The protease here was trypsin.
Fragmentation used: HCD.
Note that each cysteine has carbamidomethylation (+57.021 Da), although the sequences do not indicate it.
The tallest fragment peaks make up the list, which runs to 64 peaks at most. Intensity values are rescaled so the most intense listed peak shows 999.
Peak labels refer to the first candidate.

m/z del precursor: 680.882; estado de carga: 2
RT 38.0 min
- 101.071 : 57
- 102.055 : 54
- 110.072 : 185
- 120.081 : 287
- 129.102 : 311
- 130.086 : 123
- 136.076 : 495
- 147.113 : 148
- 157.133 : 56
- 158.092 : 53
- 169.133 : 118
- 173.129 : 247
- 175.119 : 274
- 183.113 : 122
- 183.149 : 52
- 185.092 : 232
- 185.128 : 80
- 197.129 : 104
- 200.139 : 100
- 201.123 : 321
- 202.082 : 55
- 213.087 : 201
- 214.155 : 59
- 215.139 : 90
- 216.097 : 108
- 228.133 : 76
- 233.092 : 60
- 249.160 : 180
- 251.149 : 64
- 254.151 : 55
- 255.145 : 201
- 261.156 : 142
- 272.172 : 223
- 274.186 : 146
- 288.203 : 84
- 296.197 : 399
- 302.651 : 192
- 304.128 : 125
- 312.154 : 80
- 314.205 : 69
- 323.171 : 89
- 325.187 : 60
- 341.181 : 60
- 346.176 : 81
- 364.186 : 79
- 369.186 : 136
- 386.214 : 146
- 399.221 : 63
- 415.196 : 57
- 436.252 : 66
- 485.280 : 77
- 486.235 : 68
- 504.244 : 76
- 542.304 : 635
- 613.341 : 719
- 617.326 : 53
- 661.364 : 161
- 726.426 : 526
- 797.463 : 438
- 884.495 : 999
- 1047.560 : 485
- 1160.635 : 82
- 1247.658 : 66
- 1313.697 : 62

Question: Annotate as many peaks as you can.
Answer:
136.076: Y immonium
157.133: internal AL-CO
158.092: y1-NH3
173.129: a2
175.119: y1
183.113: b2-H2O
185.128: internal AL
201.123: b2
228.133: internal AGV
255.145: y2-NH3
272.172: y2
296.197: b3-H2O
314.205: b3
346.176: internal SLY-H2O
364.186: internal SLY
369.186: y3-NH3
386.214: y3
485.280: y4
542.304: y5
613.341: y6
617.326: b6-H2O
726.426: y7
797.463: y8
884.495: y9
1047.560: y10
1160.635: y11

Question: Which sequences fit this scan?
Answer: LSLYSALAGVNPR
Estimated probability: 0.99

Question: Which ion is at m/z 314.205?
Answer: The ion b3 accounts for m/z 314.205: the first 3 residues (LSL), charge 1+.

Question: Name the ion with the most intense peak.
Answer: That's y9 at m/z 884.495, in other words the last 9 residues (SALAGVNPR), charge 1+.